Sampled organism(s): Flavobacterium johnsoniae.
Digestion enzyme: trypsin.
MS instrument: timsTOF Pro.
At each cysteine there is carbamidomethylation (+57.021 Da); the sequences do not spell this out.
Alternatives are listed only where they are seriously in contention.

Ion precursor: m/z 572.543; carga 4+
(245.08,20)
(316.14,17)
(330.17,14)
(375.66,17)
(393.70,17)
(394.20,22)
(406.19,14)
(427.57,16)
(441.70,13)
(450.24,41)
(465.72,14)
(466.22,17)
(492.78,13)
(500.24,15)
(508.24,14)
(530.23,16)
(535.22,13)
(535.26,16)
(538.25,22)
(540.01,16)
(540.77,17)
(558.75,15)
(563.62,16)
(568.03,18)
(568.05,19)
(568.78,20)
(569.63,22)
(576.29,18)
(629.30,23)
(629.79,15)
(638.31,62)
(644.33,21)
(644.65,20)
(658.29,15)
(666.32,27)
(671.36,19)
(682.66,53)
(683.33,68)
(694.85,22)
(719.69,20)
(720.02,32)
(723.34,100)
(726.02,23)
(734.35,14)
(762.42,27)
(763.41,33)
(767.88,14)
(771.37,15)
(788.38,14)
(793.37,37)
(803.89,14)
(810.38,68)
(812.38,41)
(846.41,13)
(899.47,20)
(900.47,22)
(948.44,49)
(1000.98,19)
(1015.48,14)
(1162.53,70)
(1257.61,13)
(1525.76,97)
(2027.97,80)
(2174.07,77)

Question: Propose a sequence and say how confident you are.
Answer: LKDELYHIISQHSGQSFER
How sure: 99%

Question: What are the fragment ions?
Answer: int. DE (245.08); b7(2+) (450.24); y8-NH3(2+) (465.72); y4 (538.25); y14(3+) (563.62); prec-H2O(4+) (568.03); y11-H2O(2+) (629.30); y11-NH3(2+) (629.79); y11(2+) (638.31); y16(3+) (644.33); y5 (666.32); y17(3+) (682.66); y12(2+) (694.85); y6 (723.34); b6 (762.42); y7 (810.38); b7 (899.47); b7 isotope (900.47); y10 (1162.53); y11-H2O (1257.61); y13 (1525.76); y17-H2O (2027.97); y18 (2174.07)

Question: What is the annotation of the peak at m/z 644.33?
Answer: For m/z 644.33, the assignment is y16(3+): the last 16 residues (ELYHIISQHSGQSFER), charge 3+.

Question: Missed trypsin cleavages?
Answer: The number of missed sites is 1: after K2.

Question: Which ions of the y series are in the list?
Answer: y4, y5, y6, y7, y10, y11, y12, y13, y14, y16, y17 and y18.

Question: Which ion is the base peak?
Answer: m/z 723.34 = y6; the last 6 residues (GQSFER), charge 1+.